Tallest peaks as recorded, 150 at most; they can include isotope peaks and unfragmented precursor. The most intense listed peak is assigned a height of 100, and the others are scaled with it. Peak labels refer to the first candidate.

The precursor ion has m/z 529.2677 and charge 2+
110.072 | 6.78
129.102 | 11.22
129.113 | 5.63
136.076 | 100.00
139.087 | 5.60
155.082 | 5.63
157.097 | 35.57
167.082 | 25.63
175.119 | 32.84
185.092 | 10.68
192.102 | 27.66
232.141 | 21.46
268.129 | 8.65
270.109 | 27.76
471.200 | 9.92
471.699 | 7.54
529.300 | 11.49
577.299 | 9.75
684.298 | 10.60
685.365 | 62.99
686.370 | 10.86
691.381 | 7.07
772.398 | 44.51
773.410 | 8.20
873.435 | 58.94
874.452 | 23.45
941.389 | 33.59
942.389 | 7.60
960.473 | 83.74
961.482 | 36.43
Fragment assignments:
- y1 +R, 175.119
- y2 +G, 232.141
- y6, 685.365
- y7 +S, 772.398
- y8 +T, 873.435
- y9 +S, 960.473
- b2 +PS, 185.092
- b2-18, 167.082
- b3-18, 268.129
- a2, 157.097
- imm. R, 129.113
- y6 isotope, 686.370
- y9 isotope, 961.482
Interpretation: PSTSPNLEGR
Confidence in the match: firm, 99%
Other contenders: none close
Mods: none
Matched intensity: 58%
Backbone bonds with an ion: 6 of 9
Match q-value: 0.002
Protein match: Plastid lipid-associated protein/fibrillin conserved domain-containing protein (LOC101263678, A0A3Q7FKZ2)
Protein positions: 114-123
Taxon: Solanum lycopersicum
Order not shown by the fragments: P5-E8

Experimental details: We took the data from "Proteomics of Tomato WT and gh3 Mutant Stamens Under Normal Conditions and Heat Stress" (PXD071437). Material from Solanum lycopersicum was analysed. Conditions of this sample: strain: Micro-Tom; material: stamens from 10 mm floral buds. Proteins were subjected to digestion with trypsin. The instrument used was Q Exactive.